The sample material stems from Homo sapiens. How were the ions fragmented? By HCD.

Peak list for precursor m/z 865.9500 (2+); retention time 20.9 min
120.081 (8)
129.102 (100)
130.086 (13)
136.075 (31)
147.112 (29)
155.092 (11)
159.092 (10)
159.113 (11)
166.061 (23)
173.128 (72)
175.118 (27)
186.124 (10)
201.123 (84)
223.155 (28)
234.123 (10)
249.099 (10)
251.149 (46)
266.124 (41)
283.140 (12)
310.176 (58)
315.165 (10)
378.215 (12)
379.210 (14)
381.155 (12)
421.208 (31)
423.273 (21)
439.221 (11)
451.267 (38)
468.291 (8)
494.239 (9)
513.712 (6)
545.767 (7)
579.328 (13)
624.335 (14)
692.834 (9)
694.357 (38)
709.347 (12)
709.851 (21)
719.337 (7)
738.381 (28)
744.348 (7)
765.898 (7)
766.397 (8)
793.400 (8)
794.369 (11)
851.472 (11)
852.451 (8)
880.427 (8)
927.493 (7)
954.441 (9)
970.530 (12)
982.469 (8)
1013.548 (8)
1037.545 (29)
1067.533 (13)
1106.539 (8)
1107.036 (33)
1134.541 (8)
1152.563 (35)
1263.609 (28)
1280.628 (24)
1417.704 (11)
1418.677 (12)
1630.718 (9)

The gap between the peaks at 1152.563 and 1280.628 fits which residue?
Here the gap is 128.065, a match for glutamine (Q) with its residue mass of 128.059.

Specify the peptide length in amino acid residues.
Its length is 14 residues.

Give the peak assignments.
- y_1, 147.112
- y_2, 310.176
- y_3, 439.221
- y_5, 624.335
- y_6, 738.381
- y_7, 851.472
- y_8, 1037.545
- y_9, 1152.563
- y_10, 1280.628
- y_11, 1417.704
- y_11++, 709.347
- y_12++, 765.898
- b_2, 201.123
- b_4, 451.267
- b_5, 579.328
- b_6, 694.357
- b_7, 880.427
- y_1-H2O, 129.102
- y_1-NH3, 130.086
- y_3-H2O, 421.208
- y_9-H2O, 1134.541
- y_10-NH3, 1263.609
- b_9-NH3++, 545.767
- a_2, 173.128
- a_4, 423.273
- int GK, 186.124
- int LH-CO, 223.155
- int LH, 251.149
- int HQ, 266.124
- int GKE, 315.165
- int LHQ, 379.210
- int HQD, 381.155
- int LHQD, 494.239
- Imm-Y, 136.075
- Imm-W, 159.092
- y_12++ isotope, 766.397

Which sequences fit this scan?
TVLHQDWLNGKEYK (prob. 99%)

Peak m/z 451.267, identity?
The annotation at m/z 451.267 is b_4, which stands for the first 4 residues (TVLH), charge 1+.

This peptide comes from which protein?
Immunoglobulin gamma-1 heavy chain (P0DOX5), residues 309 to 322; number of other genes with the same peptide: 3.